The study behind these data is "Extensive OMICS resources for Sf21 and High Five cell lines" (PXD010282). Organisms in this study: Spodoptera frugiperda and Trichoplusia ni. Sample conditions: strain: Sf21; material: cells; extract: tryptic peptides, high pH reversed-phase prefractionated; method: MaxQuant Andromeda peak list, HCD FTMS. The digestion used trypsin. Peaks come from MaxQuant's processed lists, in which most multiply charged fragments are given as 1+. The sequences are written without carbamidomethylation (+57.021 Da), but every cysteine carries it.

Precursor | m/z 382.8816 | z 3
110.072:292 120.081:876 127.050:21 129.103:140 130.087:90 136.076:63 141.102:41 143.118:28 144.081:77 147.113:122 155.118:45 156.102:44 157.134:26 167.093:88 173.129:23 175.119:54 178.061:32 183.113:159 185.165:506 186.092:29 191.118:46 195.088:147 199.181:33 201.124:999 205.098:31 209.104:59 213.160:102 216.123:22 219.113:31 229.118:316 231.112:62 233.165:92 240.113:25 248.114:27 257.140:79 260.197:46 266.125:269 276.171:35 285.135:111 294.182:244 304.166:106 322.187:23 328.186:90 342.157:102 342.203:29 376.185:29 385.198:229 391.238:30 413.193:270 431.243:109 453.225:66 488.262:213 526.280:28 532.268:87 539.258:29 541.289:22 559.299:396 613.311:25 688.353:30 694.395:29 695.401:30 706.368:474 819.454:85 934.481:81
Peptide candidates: {"VLDLFAGHFK": 0.99}
Molecular formula: C56H83N13O13; Calculated mass: 1145.6233 Da; Mass error: -0.3 ppm; Share of listed intensity explained: 78%; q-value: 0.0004
Peak annotations: 147.113 [y(1) +K], 294.182 [y(2) +F], 431.243 [y(3) +H], 216.123 [y(3)²⁺], 488.262 [y(4) +G], 559.299 [y(5) +A], 706.368 [y(6) +F], 819.454 [y(7) +L], 934.481 [y(8) +D], 213.160 [b(2) +VL], 328.186 [b(3) +D], 129.103 [y(1)-H2O], 130.087 [y(1)-NH3], 276.171 [y(2)-H2O], 185.165 [a(2)], 167.093 [internal-GH-CO], 191.118 [internal-FA-CO], 195.088 [internal-GH], 201.124 [internal-LD-CO], 219.113 [internal-FA], 229.118 [internal-LD], 257.140 [internal-HF-CO], 266.125 [internal-AGH], 285.135 [internal-HF], 342.157 [internal-GHF], 342.203 [internal-LDL], 376.185 [internal-DLF], 413.193 [internal-FAGH], 110.072 [imm(H)], 120.081 [imm(F)]